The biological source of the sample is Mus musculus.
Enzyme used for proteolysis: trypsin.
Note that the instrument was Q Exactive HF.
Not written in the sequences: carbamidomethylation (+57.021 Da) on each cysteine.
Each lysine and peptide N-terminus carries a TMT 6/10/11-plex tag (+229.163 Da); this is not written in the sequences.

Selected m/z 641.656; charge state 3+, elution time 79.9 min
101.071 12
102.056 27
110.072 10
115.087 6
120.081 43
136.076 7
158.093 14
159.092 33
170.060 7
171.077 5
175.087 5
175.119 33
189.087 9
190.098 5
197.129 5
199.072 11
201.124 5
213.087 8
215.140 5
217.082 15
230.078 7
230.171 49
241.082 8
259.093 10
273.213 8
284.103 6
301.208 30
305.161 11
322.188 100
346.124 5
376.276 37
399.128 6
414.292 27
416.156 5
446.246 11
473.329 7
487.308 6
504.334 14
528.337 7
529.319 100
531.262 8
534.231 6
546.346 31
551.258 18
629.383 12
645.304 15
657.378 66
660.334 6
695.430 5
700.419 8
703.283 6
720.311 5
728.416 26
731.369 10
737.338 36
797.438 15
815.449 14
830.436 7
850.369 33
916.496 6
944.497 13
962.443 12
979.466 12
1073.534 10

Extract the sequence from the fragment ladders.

With m/z 641.656 and charge 3+, the precursor has a neutral mass of 1921.946 Da.

y ladder as read from the C-terminus, with water plus a proton (19.018) as the base:
y1 175.119: +156.101 = R
y2 322.188: +147.069 = F
y4 551.258: +229.070 = a mass that would fit D + N
y5 737.338: +186.080 = W
y7 979.466: +242.128 = a mass that would fit E + L/I
From the final y ion to the full peptide (MH+): 943.49 = a gap of unknown composition

b series, reading in from the N-terminus, initial value a proton (1.007):
b1 301.208: +300.201 = A with the terminal +229.16
b2 414.292: +113.084 = L/I
b3 529.319: +115.027 = D
b4 657.378: +128.059 = Q
b5 728.416: +71.038 = A
b6 815.449: +87.033 = S
b7 944.497: +129.048 = E
b8 1073.534: +129.037 = E

Between the cleavages of b 1073.534 and y 737.338, by the precursor mass: 113.09 = L/I

Putting the steps together: ALDQASEELW<gap 229.070>FR. This is not a full sequence. Each L may be isoleucine.

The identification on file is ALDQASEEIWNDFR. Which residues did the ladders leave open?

229.070 = ND (calculated 229.070)
Whole peptide: calculated 1921.937 Da, measured 1921.946.

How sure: 99%
What each peak is: 322.188 -> y2, 529.319 -> b3, 657.378 -> b4, 230.171 -> tag ion, 120.081 -> imm F, 737.338 -> y5, 159.092 -> imm W, 175.119 -> y1, 301.208 -> b1, 102.056 -> imm E, 414.292 -> b2, 728.416 -> b5, 551.258 -> y4, 217.082 -> int SE, 797.438 -> b6-18, 158.093 -> y1-17, 815.449 -> b6, 944.497 -> b7, 629.383 -> a4, 962.443 -> y7-17, 101.071 -> imm Q, 979.466 -> y7, 199.072 -> int SE-18, 305.161 -> y2-17, 1073.534 -> b8, 259.093 -> int EE, 189.087 -> int SE-28, 700.419 -> a5, 241.082 -> int EE-18, 273.213 -> a1, 230.078 -> int ND, 534.231 -> y4-17, 916.496 -> a7, 346.124 -> int SEE, 416.156 -> int WND, 720.311 -> y5-17